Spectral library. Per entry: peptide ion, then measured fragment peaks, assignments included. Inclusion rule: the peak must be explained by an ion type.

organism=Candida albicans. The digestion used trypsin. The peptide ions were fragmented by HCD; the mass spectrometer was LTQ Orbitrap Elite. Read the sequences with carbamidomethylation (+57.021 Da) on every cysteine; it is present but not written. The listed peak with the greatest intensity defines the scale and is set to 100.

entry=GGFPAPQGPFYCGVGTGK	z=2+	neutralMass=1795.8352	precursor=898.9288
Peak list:
  101.0719/10.85 (imm. Q)
  120.0817/79.64 (imm. F)
  129.1031/19.54 (y1-H2O)
  130.0871/7.51 (y1-NH3)
  136.0764/13.15 (imm. Y)
  141.1030/27.71 (PA-CO internal)
  147.1137/14.26 (y1)
  169.0982/37.82 (PA internal)
  186.1249/7.17 (y2-H2O)
  198.1247/14.73 (PQ-CO internal)
  204.1355/21.68 (y2)
  217.1346/5.58 (FP-CO internal)
  226.1199/59.33 (PQ internal)
  245.1297/7.82 (FP internal)
  262.1199/20.53 (b3)
  283.1422/34.57 (PQG internal)
  305.1867/8.65 (y3)
  331.1787/11.61 (a4)
  359.1734/21.69 (b4)
  362.2057/34.55 (y4)
  394.2104/7.45 (PAPQ internal)
  402.2167/28.86 (a5)
  430.2114/18.31 (b5)
  451.2313/4.89 (PAPQG internal)
  461.2788/5.75 (y5)
  518.2975/18.05 (y6)
  527.2655/5.84 (b6)
  626.7975/6.34 (y12-H2O²⁺)
  675.3223/6.97 (y13-H2O²⁺)
  675.8170/16.11 (y13-NH3²⁺)
  678.3276/24.34 (y7)
  684.3285/100.00 (y13²⁺)
  690.3266/5.65 (PQGPFY internal)
  719.8474/8.29 (y14²⁺)
  768.3734/11.83 (y15²⁺)
  841.3906/16.28 (y8)
  1085.5149/25.56 (y10)
  1142.5366/59.28 (y11)
  1253.5656/7.22 (y12-NH3)
  1350.6346/5.77 (y13-NH3)
  1367.6501/55.62 (y13)
  1438.6897/10.79 (y14)
$$$$
Assignment confidence: 0.99

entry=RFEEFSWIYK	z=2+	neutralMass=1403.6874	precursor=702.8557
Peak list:
  102.0559/11.88 (imm. E)
  120.0817/88.43 (imm. F)
  129.1032/64.50 (y1-H2O)
  130.0872/43.85 (y1-NH3)
  136.0766/100.00 (imm. Y)
  147.1137/79.30 (y1)
  159.0927/73.10 (imm. W)
  274.1223/7.94 (SW internal)
  292.1681/9.49 (y2-H2O)
  310.1781/83.35 (y2)
  423.2649/7.14 (y3)
  562.2666/9.91 (b4)
  681.3423/7.52 (a5)
  709.3320/9.53 (b5)
  768.3762/6.87 (a6)
  778.3579/13.61 (b6-H2O)
  796.3680/36.01 (b6)
  954.4515/25.22 (a7)
  965.4300/6.70 (b7-NH3)
  982.4477/61.13 (b7)
  1067.5367/42.11 (a8)
  1095.5310/44.07 (b8)
  1230.6101/9.40 (a9)
  1258.6000/12.59 (b9)
$$$$
Assignment confidence: 0.99

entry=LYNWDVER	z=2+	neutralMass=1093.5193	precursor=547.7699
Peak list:
  102.0558/5.98 (imm. E)
  136.0765/100.00 (imm. Y)
  158.0935/3.52 (y1-NH3)
  159.0925/8.23 (imm. W)
  175.1201/22.36 (y1)
  249.1611/30.71 (a2)
  277.1561/7.16 (b2)
  403.2339/12.18 (y3)
  518.2598/9.26 (y4)
  704.3397/11.61 (y5)
  801.3561/5.71 (y6-NH3)
  818.3835/28.78 (y6)
  981.4456/9.08 (y7)
$$$$
Assignment confidence: 0.99

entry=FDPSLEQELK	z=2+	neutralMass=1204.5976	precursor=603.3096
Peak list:
  101.0720/7.56 (imm. Q)
  102.0559/11.46 (imm. E)
  120.0818/100.00 (imm. F)
  129.1032/48.19 (y1-H2O)
  130.0871/22.29 (y1-NH3)
  147.1137/38.65 (y1)
  235.1087/28.20 (a2)
  260.1984/19.08 (y2)
  263.1042/14.58 (b2)
  472.2615/44.68 (y8²⁺)
  517.3045/9.44 (y4)
  646.3464/16.04 (y5)
  684.3270/8.30 (PSLEQE internal)
  759.4288/19.47 (y6)
  846.4623/43.16 (y7)
  926.4941/7.43 (y8-NH3)
  943.5167/27.29 (y8)
$$$$
Assignment confidence: 0.99

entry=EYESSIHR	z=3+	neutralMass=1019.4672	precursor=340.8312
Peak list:
  102.0560/27.00 (a1)
  110.0722/36.08 (imm. H)
  112.0878/3.59 (imm. R-NH3)
  136.0765/100.00 (imm. Y)
  147.0771/5.05 (SS-CO internal)
  156.5934/9.59 (y2²⁺)
  157.1094/1.97 (y1-H2O)
  158.0932/4.08 (y1-NH3)
  175.0727/2.97 (SS internal)
  175.1200/41.09 (y1)
  189.0881/4.65 (ES-CO internal)
  199.0726/5.76 (ES-H2O internal)
  213.1359/6.62 (y3²⁺)
  217.0835/1.45 (ES internal)
  223.1570/4.80 (IH-CO internal)
  247.6462/2.11 (y4-H2O²⁺)
  251.1518/3.77 (IH internal)
  256.6519/8.45 (y4²⁺)
  265.1198/9.40 (a2)
  275.1041/1.93 (b2-H2O)
  291.1626/2.30 (y5-H2O²⁺)
  294.1687/3.80 (y2-H2O)
  295.1517/5.82 (y2-NH3)
  300.1684/9.55 (y5²⁺)
  312.1796/50.63 (y2)
  355.6847/16.19 (y6-H2O²⁺)
  425.2646/15.97 (y3)
  495.2740/1.80 (y4-NH3)
  512.2970/17.43 (y4)
  599.3296/11.90 (y5)
  710.3585/1.72 (y6-H2O)
  728.3724/2.13 (y6)
$$$$
Assignment confidence: 0.99